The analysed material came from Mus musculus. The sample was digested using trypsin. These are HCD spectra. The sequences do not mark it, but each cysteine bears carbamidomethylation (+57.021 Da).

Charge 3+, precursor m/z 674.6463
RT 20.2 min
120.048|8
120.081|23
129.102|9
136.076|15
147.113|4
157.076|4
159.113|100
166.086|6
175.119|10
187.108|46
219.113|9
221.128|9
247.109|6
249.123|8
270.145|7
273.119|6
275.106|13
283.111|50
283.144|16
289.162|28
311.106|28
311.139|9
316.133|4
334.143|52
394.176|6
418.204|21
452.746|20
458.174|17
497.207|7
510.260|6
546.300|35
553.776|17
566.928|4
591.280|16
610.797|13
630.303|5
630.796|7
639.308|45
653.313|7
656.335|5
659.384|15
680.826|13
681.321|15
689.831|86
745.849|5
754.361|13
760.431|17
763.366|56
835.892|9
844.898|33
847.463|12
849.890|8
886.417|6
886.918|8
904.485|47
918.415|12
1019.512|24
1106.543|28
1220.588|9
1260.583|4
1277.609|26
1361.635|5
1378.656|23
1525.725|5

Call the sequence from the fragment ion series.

Neutral precursor mass: 2020.917 Da, from m/z 674.6463 at charge 3+.

y ladder, starting at 19.018 for water plus a proton, read from the C-terminus:
y1 175.119: +156.101 = R
y2 289.162: +114.043 = N
y3 418.204: +129.042 = E
y4 546.300: +128.096 = K
y5 659.384: +113.084 = L/I
y6 760.431: +101.047 = T
y7 847.463: +87.032 = S
y8 904.485: +57.022 = G
y9 1019.512: +115.027 = D
y10 1106.543: +87.031 = S
y11 1220.588: +114.045 = N
y12 1277.609: +57.021 = G
y13 1378.656: +101.047 = T
y14 1525.725: +147.069 = F
Gap from the last y ion to MH+: 496.20 = an unassigned stretch

b ions in order from the N-terminus, measured from a proton (1.007):
b2 187.108: +186.101 = a mass that would fit S + V
b3 334.143: +147.035 = M(+15.99)
b4 497.207: +163.064 = Y

Combined: <186.101>M[+15.9949]YFTGNSDGSTLKENR. These steps give only the mass of each gap. I and L are not distinguished.

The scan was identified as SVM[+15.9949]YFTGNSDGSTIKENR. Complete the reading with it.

SV weighs 186.100, for the gap of 186.101.
The whole peptide comes to 2020.916 Da, against 2020.917 measured.

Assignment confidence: 99%
Marked peaks:
120.081  imm F
136.076  imm Y
159.113  a2
175.119  y1
187.108  b2
221.128  int FT-CO
247.109  int VM[+15.9949]
249.123  int FT
270.145  b3-CH4SO
273.119  int TGN
283.111  int M[+15.9949]Y-CO
283.144  int YF-CO
289.162  y2
311.106  int M[+15.9949]Y
311.139  int YF
316.133  b3-H2O
334.143  b3
418.204  y3
452.746  y8++
458.174  int M[+15.9949]YF
497.207  b4
510.260  y9++
546.300  y4
553.776  y10++
610.797  y11++
630.303  y12-H2O++
630.796  y12-NH3++
639.308  y12++
653.313  precursor-CH4SO+++
659.384  y5
680.826  y13-H2O++
681.321  y13-NH3++
689.831  y13++
754.361  y14-H2O++
760.431  y6
763.366  y14++
835.892  y15-H2O++
844.898  y15++
847.463  y7
886.417  y16-CH4SO++
886.918  y16-CH4SO++ iso1
904.485  y8
918.415  y16++
1019.512  y9
1106.543  y10
1220.588  y11
1260.583  y12-NH3
1277.609  y12
1361.635  y13-NH3
1378.656  y13
1525.725  y14